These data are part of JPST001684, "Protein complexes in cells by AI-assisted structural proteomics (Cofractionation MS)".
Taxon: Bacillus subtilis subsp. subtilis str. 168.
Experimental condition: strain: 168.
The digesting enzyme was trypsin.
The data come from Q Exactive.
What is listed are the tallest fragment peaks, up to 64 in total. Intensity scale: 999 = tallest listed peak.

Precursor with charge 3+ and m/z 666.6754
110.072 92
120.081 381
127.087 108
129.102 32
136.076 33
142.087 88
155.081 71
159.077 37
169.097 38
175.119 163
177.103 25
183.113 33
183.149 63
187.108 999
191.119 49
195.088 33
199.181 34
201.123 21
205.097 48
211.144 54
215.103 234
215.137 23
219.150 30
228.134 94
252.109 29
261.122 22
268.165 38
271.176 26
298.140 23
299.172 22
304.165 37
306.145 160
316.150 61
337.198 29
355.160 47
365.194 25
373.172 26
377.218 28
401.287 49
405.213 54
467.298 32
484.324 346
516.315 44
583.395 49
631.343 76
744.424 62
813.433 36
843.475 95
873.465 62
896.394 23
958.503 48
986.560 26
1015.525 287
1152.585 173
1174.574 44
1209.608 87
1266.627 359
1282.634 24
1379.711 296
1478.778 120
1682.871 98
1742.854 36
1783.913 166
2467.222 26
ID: no confident match
Measured neutral mass: 1997.004 Da